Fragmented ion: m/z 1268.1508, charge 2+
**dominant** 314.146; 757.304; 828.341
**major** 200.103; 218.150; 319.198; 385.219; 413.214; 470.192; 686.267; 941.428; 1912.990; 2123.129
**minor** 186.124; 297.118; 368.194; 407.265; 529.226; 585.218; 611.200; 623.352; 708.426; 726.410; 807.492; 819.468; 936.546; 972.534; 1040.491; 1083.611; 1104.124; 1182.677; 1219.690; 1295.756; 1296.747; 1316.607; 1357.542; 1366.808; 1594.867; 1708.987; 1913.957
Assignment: AQNVPLPVSTLVEFVIAATDC[+47.9847]TAK
How sure: 0.90
Next best: -
Elemental formula: C111H183N27O38S; Calculated mass: 2534.2938 Da; Precursor error: -2.7 ppm; Protein's organism: Mus musculus; Observed mass: 2534.287 Da
Peak labels: 200.103 b2, 218.150 y2, 297.118 b3-NH3, 314.146 b3, 319.198 y3, 385.219 a4, 407.265 VPLP internal, 413.214 b4, 470.192 y4, 585.218 y5, 623.352 b6, 686.267 y6, 757.304 y7, 819.468 b8, 828.341 y8, 941.428 y9, 1040.491 y10, 1316.607 y12

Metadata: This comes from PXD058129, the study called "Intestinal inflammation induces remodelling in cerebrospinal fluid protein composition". Sample from Mus musculus. Experimental condition: material: cerebrospinal fluid; extract: ENRICH-iST bead enrichment. Cleaved with trypsin. The data come from Q Exactive.